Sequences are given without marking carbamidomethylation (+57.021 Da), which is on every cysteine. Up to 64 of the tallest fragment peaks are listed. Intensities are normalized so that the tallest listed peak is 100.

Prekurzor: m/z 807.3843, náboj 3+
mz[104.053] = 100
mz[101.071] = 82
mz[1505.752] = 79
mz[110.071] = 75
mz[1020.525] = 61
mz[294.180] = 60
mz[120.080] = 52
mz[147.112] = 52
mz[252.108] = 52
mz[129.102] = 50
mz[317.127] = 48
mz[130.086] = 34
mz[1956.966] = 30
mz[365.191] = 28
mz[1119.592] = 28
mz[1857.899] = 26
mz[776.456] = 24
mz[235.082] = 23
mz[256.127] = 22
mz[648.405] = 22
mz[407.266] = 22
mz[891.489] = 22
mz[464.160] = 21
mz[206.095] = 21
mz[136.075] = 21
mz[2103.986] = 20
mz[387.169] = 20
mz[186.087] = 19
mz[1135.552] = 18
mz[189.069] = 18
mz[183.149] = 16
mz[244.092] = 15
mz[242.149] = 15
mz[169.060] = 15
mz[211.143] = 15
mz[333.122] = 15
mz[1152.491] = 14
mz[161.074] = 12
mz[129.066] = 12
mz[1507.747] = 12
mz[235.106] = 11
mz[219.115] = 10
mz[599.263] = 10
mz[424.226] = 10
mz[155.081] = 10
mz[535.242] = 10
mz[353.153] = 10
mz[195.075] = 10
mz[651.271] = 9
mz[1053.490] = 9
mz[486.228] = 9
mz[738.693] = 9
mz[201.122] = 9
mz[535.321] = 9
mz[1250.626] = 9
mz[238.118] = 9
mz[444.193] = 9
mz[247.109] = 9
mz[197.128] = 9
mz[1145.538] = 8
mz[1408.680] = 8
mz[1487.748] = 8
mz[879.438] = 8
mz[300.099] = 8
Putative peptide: MGQM[Oxidation]VTNHPGTMVEDQLQLFK
Certainty: high, 95%
Elemental formula: C103H166N28O33S3 | Calculated monoisotopic mass: 2419.1334 Da | Mass error: -1.0 ppm | Intensity explained: 81% | Observed mass: 2419.131 Da | Residues the ladder does not order: M1-G2, T6-H8, G10-T11
Matched peaks:
- 147.112: y1
- 294.180: y2
- 407.266: y3
- 535.321: y4
- 648.405: y5
- 776.456: y6
- 891.489: y7
- 1020.525: y8
- 1119.592: y9
- 1250.626: y10
- 1408.680: y12
- 1505.752: y13
- 1857.899: y16
- 1956.966: y17
- 2103.986: y18
- 189.069: b2
- 317.127: b3
- 464.160: b4
- 651.271: b12++
- 129.102: y1-H2O
- 130.086: y1-NH3
- 1487.748: y13-H2O
- 300.099: b3-NH3
- 1152.491: b11-H2O
- 161.074: a2
- 155.081: internal PG
- 186.087: internal GQ
- 201.122: internal VT
- 219.115: internal M[Oxidation]V-CO
- 238.118: internal PGT-H2O
- 242.149: internal QL
- 244.092: internal DQ
- 247.109: internal M[Oxidation]V
- 252.108: internal NH
- 256.127: internal PGT
- 333.122: internal GQM[Oxidation]
- 353.153: internal TNH
- 387.169: internal PGTM
- 101.071: Imm-Q
- 104.053: Imm-M
- 110.071: Imm-H
- 120.080: Imm-F

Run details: Digested with trypsin. Instrument: Q Exactive. These are deconvoluted peaks, so an ion of higher charge, the precursor included, can appear at its 1+ m/z.